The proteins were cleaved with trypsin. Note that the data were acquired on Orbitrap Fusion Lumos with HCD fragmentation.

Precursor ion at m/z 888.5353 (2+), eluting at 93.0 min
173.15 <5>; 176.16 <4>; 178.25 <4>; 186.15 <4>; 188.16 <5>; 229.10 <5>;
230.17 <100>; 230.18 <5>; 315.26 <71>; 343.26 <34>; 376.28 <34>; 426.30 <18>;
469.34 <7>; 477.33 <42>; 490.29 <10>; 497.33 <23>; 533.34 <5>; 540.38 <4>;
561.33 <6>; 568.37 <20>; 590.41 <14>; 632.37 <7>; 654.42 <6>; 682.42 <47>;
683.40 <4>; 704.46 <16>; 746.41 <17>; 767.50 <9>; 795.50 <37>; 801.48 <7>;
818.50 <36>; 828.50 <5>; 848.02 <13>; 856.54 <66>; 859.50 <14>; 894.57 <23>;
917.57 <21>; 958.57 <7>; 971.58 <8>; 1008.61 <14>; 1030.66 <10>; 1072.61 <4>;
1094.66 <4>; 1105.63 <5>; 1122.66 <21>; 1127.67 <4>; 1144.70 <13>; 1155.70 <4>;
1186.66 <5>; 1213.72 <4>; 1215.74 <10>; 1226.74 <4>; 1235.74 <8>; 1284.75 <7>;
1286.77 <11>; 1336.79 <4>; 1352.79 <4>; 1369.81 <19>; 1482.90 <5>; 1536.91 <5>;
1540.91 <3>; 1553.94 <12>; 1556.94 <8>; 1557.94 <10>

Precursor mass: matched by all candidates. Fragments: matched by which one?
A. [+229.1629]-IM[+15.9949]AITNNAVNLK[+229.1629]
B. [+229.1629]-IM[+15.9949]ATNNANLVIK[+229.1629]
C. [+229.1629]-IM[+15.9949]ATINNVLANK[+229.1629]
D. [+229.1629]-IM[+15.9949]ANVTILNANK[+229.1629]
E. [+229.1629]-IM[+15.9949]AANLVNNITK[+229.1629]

Answer: E

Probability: 99%
Peak identities:
ion	m/z
intact tag	230.17
a1	315.26
precursor-CH4SO^2	856.54
b5-CH4SO	682.42
y2	477.33
b6-CH4SO	795.50
y5	818.50
y1	376.28
b1	343.26
b7-CH4SO	894.57
b3-CH4SO	497.33
b9-CH4SO	1122.66
y6	917.57
b4-CH4SO	568.37
y11-CH4SO	1369.81
b2-CH4SO	426.30
b5	746.41
y4	704.46
b8-CH4SO	1008.61
y3	590.41
b6	859.50
y8	1144.70
y10	1286.77
y9	1215.74
y7	1030.66
b2	490.29
b10-CH4SO	1235.74
b7	958.57
b4	632.37
y5-NH3	801.48
b3	561.33
b9	1186.66
a3	533.34
internal-NN	229.10
b8	1072.61
y8-NH3	1127.67
b11-CH4SO	1336.79